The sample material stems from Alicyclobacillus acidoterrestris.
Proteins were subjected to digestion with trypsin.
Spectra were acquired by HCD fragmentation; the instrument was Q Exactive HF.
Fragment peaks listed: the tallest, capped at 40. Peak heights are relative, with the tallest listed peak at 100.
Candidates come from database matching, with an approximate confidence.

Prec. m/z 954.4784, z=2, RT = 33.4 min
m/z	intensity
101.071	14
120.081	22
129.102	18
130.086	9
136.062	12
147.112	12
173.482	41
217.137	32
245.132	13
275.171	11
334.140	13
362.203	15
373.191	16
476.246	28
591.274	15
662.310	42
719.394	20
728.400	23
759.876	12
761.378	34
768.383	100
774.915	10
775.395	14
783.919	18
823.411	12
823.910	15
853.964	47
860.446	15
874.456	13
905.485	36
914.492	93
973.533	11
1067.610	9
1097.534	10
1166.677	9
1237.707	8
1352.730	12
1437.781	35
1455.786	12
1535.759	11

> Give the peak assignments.
147.112 is y1 +K, 275.171 is y3 +GA, 362.203 is y4 +S, 476.246 is y5 +N, 591.274 is y6 +D, 662.310 is y7 +A, 761.378 is y8 +V, 860.446 is y9 +V, 973.533 is y10 +L, 1535.759 is y14, 768.383 is y14++, 245.132 is b2 +MI, 373.191 is b3 +Q, 129.102 is y1-H2O, 130.086 is y1-NH3, 1437.781 is y14-H3PO4, 719.394 is y14-H3PO4++, 759.876 is y14-NH3++, 823.411 is y15-H2O++, 217.137 is a2, 905.485 is prec-H3PO4++, 101.071 is Imm-Q, 823.910 is y15-H2O++ M+1

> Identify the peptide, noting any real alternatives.
MIQPQT(ph)RLVVADNSGAK [0.99]

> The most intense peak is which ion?
For m/z 768.383, the assignment is y14++: the last 14 residues (PQTRLVVADNSGAK), charge 2+.

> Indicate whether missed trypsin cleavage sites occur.
1: after R7.

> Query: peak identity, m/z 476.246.
Assignment for m/z 476.246: y5, i.e. the last 5 residues (NSGAK), charge 1+.